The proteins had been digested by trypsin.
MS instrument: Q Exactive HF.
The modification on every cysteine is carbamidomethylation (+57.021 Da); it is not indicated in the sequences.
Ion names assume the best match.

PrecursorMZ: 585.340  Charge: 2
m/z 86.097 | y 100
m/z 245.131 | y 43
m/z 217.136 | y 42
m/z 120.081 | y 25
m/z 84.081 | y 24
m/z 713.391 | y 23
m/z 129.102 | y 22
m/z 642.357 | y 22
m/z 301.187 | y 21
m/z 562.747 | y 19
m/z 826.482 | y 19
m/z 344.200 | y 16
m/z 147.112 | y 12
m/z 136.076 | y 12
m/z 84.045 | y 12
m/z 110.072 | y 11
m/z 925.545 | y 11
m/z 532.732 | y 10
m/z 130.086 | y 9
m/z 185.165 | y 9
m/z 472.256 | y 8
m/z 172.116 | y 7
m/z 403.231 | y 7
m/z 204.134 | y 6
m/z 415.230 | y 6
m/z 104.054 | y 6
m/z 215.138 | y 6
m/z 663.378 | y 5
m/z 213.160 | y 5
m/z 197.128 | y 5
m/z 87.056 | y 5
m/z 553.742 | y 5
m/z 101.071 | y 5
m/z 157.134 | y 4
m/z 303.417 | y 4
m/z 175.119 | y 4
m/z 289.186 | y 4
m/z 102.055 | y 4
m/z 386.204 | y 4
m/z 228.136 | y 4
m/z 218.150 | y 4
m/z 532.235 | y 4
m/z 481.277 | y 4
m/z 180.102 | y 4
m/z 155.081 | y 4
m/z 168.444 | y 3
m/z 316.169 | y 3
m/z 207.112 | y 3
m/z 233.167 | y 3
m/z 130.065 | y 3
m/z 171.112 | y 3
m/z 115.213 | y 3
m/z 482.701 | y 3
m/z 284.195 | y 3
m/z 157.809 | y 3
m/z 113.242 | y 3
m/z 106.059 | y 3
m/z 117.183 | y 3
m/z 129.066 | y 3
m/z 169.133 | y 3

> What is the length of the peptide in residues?
12 amino acid residues.

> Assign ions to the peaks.
84.08 immonium K-NH3
86.10 immonium L/I
87.06 immonium N
101.07 int. AG-CO
104.05 immonium M
129.07 int. AG
129.10 y1-H2O
130.09 y1-NH3
147.11 y1
155.08 int. PG
171.11 int. GL
185.17 int. LV-CO
204.13 y2
213.16 int. LV
217.14 a2
228.14 int. GLG
245.13 b2
284.20 int. VLA
301.19 y3
344.20 b3
415.23 y4
472.26 y5
642.36 y7
713.39 y8
826.48 y9
925.55 y10

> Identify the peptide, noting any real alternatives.
MLVLAGLGNPGK - 99%